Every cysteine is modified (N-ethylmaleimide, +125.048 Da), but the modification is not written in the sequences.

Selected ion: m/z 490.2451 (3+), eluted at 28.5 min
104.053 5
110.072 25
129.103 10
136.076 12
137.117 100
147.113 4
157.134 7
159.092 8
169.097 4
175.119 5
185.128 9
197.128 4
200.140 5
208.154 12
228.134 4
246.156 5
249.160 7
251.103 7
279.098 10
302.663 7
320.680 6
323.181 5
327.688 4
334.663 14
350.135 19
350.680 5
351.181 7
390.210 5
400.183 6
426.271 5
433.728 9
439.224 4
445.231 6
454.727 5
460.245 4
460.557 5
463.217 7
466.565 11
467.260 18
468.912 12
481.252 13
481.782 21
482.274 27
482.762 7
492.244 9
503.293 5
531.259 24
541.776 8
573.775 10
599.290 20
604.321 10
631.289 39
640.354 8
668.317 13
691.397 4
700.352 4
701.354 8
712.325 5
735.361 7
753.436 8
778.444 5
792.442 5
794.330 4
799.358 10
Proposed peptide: AK(+8)DYAIMHGAAM(ox)R(+10) (secure, 99%)
Mods: a heavy SILAC label on K2, oxidation on M12 and a heavy SILAC label on R13; Molecular formula: C49[13C]12H99N13[15N]6O18S2; Calculated monoisotopic mass: 1467.7082 Da; Error: +3.6 ppm; Order not fixed by the main ion series: A5-I6, G9-M12
Labelled peaks: {"y11^2": 631.289, "imm H": 110.072, "y5": 531.259, "y11-64^2": 599.290, "int(DYA)": 350.135, "y5-64": 467.260, "y6^2": 334.663, "y6": 668.317, "parent-64^3": 468.912, "b2": 208.154, "imm Y": 136.076, "y12^3": 466.565, "y10^2": 573.775, "y6-64": 604.321, "y7": 799.358, "y9^2": 492.244, "y1": 185.128, "y10-64^2": 541.776, "y7-64": 735.361, "int(DYAI)": 463.217, "y6-64^2": 302.663, "y7^2": 400.183, "imm M": 104.053, "b3": 323.181, "y9-64^2": 460.245}

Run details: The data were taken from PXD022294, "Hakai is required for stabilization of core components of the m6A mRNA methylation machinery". Origin (species): Drosophila melanogaster. The sample: strain: S2R+; material: cells; silac mix: Hakai knockdown (heavy) vs lacZ control knockdown (light), forward. Cleaved with trypsin. Acquisition: HCD on Q Exactive Plus.